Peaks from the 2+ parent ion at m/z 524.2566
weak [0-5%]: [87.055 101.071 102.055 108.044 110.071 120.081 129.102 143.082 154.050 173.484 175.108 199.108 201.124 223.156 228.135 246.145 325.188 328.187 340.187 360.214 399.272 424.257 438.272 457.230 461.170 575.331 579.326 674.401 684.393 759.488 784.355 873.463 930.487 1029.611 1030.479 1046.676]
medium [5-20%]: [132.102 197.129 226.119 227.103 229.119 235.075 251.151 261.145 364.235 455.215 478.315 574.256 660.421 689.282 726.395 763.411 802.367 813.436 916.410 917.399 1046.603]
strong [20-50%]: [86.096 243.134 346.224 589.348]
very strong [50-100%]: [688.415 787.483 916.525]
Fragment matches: {"132.102": "y1 +L", "246.145": "y2 +N", "813.436": "y7", "235.075": "b2 +SM(+15.99)", "461.170": "b4 +PE", "574.256": "b5 +I", "689.282": "b6 +D", "802.367": "b7 +L", "916.410": "b8 +N", "228.135": "y2-H2O", "229.119": "y2-NH3", "457.230": "y4-NH3", "784.355": "b7-H2O", "86.096": "L/I immonium", "87.055": "N immonium", "102.055": "E immonium"}
First choice: SM(+15.99)PEIDLNL
Conf.: 99%
Alternative assignments: nothing close
Molecular formula: C44H74N10O17S; Monoisotopic mass: 1046.4954 Da; Precursor error: +3.1 ppm; Matched intensity: 19%; Bond coverage: 6 of 8; Protein match: Neuroblast differentiation-associated protein AHNAK (AHNAK, Q09666); Protein positions: 3294-3302; Protein's organism: Homo sapiens; Order not fixed by the main ion series: S1-M2, P3-E4
Apparently also in the isolation window: RLPPDFFGV [z=2] - y2 175.108, b5 579.326, b6 726.395, b7 873.463, b8 930.487

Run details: Sample: Homo sapiens. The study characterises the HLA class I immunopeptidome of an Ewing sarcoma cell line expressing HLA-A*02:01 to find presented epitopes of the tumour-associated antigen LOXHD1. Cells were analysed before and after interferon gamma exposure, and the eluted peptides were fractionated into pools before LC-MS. Sample details: run type: fraction series; strain: SK-N-MC expressing HLA-A*02:01; material: cells; health: Ewing sarcoma; treatment: untreated; extract: HLA class I peptides (bb7.2 immunoprecipitation); fraction: 9. Take into account that no protease digestion was applied to these peptides. For these measurements the instrument was Orbitrap Fusion.